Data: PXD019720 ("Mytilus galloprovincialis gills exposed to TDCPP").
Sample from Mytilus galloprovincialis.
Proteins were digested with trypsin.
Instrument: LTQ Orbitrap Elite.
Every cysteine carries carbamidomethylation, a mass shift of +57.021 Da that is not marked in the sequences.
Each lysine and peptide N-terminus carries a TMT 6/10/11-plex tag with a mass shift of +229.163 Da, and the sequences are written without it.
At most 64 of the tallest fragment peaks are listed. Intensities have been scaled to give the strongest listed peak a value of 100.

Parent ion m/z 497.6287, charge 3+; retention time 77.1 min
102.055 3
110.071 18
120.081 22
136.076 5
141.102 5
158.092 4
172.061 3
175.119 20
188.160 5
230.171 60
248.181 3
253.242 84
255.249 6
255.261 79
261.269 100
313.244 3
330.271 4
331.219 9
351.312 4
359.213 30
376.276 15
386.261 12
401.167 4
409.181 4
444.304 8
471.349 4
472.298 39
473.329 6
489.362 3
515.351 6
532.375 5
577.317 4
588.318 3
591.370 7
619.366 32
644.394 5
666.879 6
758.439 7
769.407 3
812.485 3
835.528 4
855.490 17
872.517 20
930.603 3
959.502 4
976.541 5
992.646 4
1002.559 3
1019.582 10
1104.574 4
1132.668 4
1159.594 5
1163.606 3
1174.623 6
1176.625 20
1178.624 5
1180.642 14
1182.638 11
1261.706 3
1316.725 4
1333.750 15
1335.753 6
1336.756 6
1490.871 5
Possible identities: {"EIFPNEKR": 0.99}
Mods: only the fixed ones | Molecular formula: C62[13C]8H113N15[15N]2O18 | Calculated mass: 1489.8659 Da | Precursor error: -1.1 ppm | Share of listed intensity explained: 38% | From protein: NAD(P) transhydrogenase, mitochondrial (MGAL_10B079845, A0A8B6HSX3) | Stretches of unproven order: P4-E6
Marked peaks:
102.06,imm(E)
120.08,imm(F)
158.09,y(1)-NH3
175.12,y(1)
230.17,tag ion
359.21,b(1)
444.30,a(2)
472.30,b(2)
515.35,y(2)-NH3
532.38,y(2)
591.37,a(3)
619.37,b(3)
644.39,y(3)-NH3
758.44,y(4)-NH3
855.49,y(5)-NH3
872.52,y(5)
959.50,b(6)
1002.56,y(6)-NH3
1019.58,y(6)
1132.67,y(7)
1490.87,precursor